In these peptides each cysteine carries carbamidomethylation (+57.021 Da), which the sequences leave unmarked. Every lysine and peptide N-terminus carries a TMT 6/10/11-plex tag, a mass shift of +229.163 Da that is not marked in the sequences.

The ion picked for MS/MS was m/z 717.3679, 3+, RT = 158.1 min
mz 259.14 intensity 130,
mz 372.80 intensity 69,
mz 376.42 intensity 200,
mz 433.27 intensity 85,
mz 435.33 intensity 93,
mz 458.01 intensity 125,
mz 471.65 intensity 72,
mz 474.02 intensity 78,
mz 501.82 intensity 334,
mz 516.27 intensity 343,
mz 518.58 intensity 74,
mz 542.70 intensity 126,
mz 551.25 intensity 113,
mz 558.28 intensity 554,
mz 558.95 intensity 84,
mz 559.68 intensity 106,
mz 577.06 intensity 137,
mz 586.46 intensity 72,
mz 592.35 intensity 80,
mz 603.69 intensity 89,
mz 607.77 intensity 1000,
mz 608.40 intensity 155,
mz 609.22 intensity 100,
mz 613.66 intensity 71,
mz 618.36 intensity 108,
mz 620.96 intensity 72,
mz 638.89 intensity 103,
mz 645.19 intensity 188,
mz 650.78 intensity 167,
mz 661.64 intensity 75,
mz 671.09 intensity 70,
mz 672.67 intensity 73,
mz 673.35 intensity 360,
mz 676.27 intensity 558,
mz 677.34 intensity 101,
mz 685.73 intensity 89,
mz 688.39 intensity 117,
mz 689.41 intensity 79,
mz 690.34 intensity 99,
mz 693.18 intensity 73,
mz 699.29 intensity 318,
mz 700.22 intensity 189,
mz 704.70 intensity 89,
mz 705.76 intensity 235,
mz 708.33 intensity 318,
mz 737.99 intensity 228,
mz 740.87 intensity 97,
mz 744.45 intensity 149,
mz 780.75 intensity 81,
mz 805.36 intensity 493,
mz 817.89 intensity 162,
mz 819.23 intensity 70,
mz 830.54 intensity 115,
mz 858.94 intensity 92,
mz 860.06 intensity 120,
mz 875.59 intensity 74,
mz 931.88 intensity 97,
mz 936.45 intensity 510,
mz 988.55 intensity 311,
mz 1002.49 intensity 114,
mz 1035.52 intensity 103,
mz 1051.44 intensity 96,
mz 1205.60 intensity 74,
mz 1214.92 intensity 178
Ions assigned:
| m/z | ion |
|---|---|
| 372.80 | b6++ |
| 501.82 | b8++ |
| 516.27 | y4+ |
| 518.58 | y8++ |
| 558.28 | b9++ |
| 607.77 | b10++ |
| 673.35 | b11++ |
| 676.27 | y5+ |
| 677.34 | y5+ 13C |
| 737.99 | b12++ |
| 744.45 | b6+ |
| 805.36 | y6+ |
| 817.89 | b13++ |
| 931.88 | b15++ |
| 936.45 | y7+ |
| 988.55 | b16++ |
| 1002.49 | b8+ |
| 1035.52 | y8+ |
Rank 1: SIGSAVEELVMECPMLR
How sure: 99%
Elemental formula: C88[13C]4H157N22[15N]O29S3; Monoisotopic mass: 2149.0784 Da; Error: +1.6 ppm; Intensity explained: 51%; Source protein: Uncharacterized protein (PAPYR_6370, A0ABQ8UFC1); Protein positions: 446-462; Observed mass: 2149.082 Da

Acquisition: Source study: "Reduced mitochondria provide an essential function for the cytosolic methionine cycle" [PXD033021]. The material is from Paratrimastix pyriformis. Recorded for this sample: material: cells; tmt channels: differential centrifugation subcellular fractions (LOPIT). The digest was prepared with trypsin. Instrument: Orbitrap Fusion, CID. Expect fragment mass errors of up to 0.5 m/z.